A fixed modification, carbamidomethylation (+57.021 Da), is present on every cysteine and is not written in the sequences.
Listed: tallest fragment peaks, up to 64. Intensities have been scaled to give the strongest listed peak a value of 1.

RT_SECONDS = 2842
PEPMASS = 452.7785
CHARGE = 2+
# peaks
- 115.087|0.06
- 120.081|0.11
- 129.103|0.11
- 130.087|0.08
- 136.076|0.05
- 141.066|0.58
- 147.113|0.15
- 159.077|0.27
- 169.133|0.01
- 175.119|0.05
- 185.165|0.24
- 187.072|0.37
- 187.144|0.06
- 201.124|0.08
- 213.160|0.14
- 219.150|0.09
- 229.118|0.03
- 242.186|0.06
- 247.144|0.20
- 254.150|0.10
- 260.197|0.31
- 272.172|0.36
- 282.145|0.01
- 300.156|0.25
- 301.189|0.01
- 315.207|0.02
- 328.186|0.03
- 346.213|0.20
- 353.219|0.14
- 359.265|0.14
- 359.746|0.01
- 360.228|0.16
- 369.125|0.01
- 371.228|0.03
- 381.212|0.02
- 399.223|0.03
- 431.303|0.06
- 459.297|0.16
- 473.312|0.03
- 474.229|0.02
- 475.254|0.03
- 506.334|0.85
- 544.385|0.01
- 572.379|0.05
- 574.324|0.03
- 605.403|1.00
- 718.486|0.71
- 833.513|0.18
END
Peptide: ADIVFVLK (99%)
Mass error: -0.6 ppm
Explained intensity: 78%
Order not fixed by the main ion series: none
Explained peaks: y5+ = 605.403, y4+ = 506.334, y6+ = 718.486, b2+ = 187.072, y2+ = 260.197, a2+ = 159.077, b3+ = 300.156, IV-CO internal = 185.165, VFV internal = 346.213, VF internal = 247.144, y7+ = 833.513, IVFV internal = 459.297, IVF internal = 360.228, y1+ = 147.113, y3+ = 359.265, IV internal = 213.160, Imm-F = 120.081, y1-H2O+ = 129.103, VF-CO internal = 219.150, y1-NH3+ = 130.087, DI-CO internal = 201.124, y2-H2O+ = 242.186, DI internal = 229.118, b4+ = 399.223, DIVF internal = 475.254, a4+ = 371.228, DIV internal = 328.186, b4-H2O+ = 381.212, b3-H2O+ = 282.145, y6++ = 359.746

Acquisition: Sample: Homo sapiens. Which fragmentation method? HCD.